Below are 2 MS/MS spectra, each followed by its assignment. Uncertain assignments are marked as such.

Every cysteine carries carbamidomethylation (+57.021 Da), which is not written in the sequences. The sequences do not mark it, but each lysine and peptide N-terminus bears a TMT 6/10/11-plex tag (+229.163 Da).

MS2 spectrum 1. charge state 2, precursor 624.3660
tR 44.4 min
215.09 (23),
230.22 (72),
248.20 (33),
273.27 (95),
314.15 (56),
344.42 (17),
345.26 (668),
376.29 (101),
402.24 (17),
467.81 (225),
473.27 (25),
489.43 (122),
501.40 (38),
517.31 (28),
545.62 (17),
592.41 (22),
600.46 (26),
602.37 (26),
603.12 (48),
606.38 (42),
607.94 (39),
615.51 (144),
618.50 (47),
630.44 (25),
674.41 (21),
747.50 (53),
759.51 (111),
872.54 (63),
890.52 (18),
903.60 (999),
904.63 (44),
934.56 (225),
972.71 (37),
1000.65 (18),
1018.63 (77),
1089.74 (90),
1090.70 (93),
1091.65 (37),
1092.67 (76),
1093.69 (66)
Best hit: DGVEIEK
ID confidence: moderate, 65%
Competing matches: DGVEEIK, very weak, 25%
Precursor neutral mass: 1246.717 Da
Peaks accounted for under the best match:
376.29 → y(1)
618.50 → y(3)
747.50 → y(4)
903.60 → y(6)
345.26 → b(1)
402.24 → b(2)
501.40 → b(3)
630.44 → b(4)
872.54 → b(6)
600.46 → y(3)-H2O
473.27 → a(3)
602.37 → a(4)
615.51 → precursor-H2O++
904.63 → y(6) iso1

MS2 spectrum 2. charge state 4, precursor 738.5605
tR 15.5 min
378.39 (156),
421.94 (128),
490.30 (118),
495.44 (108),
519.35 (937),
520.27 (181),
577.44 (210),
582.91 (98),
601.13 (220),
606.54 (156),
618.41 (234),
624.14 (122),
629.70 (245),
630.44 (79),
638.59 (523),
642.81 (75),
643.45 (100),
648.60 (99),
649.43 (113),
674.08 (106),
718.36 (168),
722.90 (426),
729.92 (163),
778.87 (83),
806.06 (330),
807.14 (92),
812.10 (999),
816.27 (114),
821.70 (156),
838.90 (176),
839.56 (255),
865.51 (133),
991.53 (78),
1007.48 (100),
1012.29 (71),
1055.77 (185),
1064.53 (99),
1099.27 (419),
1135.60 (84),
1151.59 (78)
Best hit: SSDVHSSGSSDAHMDASGPSDSDM(+15.99)PSR
ID confidence: weak, 60%
Competing matches: SSDVHSSGSSDAHM(+15.99)DASGPSDSDMPSR, weak, 40%
From protein: U2 snRNP-associated SURP motif-containing protein (U2SURP, O15042)
Precursor neutral mass: 2950.213 Da
Peaks accounted for under the best match:
1007.48 → y(9)
1064.53 → y(10)
1151.59 → y(11)
838.90 → y(16)++
1099.27 → y(22)++
778.87 → y(23)+++
812.10 → y(24)+++
519.35 → b(3)
618.41 → b(4)
378.39 → b(5)++
421.94 → b(6)++
638.59 → b(11)++
674.08 → b(12)++
865.51 → b(15)++
577.44 → b(15)+++
601.13 → b(16)+++
816.27 → b(23)+++
520.27 → b(3) iso1

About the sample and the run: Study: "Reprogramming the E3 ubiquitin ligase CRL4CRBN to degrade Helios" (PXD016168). The sample is from Homo sapiens. Digestion was done with trypsin. Recorded with CID fragmentation (instrument: Orbitrap Fusion Lumos). Expect fragment mass errors of up to 0.5 m/z.